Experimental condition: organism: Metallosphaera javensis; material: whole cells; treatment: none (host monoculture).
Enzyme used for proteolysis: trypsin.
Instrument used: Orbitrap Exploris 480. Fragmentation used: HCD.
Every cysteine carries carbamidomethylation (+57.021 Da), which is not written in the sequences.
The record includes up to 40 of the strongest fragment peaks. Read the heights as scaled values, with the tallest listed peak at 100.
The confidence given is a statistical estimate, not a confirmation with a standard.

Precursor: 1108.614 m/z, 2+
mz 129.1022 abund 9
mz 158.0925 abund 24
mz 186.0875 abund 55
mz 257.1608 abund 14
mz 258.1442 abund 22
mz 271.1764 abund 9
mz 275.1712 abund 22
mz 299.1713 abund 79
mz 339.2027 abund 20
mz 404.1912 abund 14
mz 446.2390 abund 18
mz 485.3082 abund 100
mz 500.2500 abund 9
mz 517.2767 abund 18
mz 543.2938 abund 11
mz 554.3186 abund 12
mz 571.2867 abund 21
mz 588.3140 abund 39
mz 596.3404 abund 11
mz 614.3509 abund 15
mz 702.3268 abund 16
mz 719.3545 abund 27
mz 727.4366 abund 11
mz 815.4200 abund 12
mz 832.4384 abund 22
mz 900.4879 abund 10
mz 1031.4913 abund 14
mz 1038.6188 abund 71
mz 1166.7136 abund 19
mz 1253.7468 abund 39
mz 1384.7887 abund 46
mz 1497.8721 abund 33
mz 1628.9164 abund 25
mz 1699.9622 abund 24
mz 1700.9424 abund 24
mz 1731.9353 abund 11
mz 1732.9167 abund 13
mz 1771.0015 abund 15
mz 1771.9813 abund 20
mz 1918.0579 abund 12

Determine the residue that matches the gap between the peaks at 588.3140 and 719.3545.
Between the peaks lies a gap of 131.0405, matching methionine (M), for which the residue mass is 131.0405.

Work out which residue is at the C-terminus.
K (lysine).

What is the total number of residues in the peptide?
Residues: 20.

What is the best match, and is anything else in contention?
NAIFAAMLMSKPTLLEPLQK (99%)

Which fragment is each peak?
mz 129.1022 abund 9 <y1-H2O>
mz 158.0925 abund 24 <a2>
mz 186.0875 abund 55 <b2>
mz 257.1608 abund 14 <y2-H2O>
mz 258.1442 abund 22 <y2-NH3>
mz 271.1764 abund 9 <a3>
mz 275.1712 abund 22 <y2>
mz 299.1713 abund 79 <b3>
mz 339.2027 abund 20 <int PLQ>
mz 404.1912 abund 14 <n/a>
mz 446.2390 abund 18 <b4>
mz 485.3082 abund 100 <y4>
mz 500.2500 abund 9 <b5-NH3>
mz 517.2767 abund 18 <b5>
mz 543.2938 abund 11 <n/a>
mz 554.3186 abund 12 <int PTLLE>
mz 571.2867 abund 21 <b6-NH3>
mz 588.3140 abund 39 <b6>
mz 596.3404 abund 11 <y5-H2O>
mz 614.3509 abund 15 <y5>
mz 702.3268 abund 16 <b7-NH3>
mz 719.3545 abund 27 <b7>
mz 727.4366 abund 11 <y6>
mz 815.4200 abund 12 <b8-NH3>
mz 832.4384 abund 22 <b8>
mz 900.4879 abund 10 <n/a>
mz 1031.4913 abund 14 <n/a>
mz 1038.6188 abund 71 <y9>
mz 1166.7136 abund 19 <y10>
mz 1253.7468 abund 39 <y11>
mz 1384.7887 abund 46 <y12>
mz 1497.8721 abund 33 <y13>
mz 1628.9164 abund 25 <y14>
mz 1699.9622 abund 24 <y15>
mz 1700.9424 abund 24 <n/a>
mz 1731.9353 abund 11 <n/a>
mz 1732.9167 abund 13 <n/a>
mz 1771.0015 abund 15 <y16>
mz 1771.9813 abund 20 <n/a>
mz 1918.0579 abund 12 <y17>

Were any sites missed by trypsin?
Missed sites: 0.

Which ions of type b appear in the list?
b2, b3, b4, b5, b6, b7 and b8.

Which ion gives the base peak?
The peak at m/z 485.3082 is assigned to y4, which represents the last 4 residues (PLQK), charge 1+.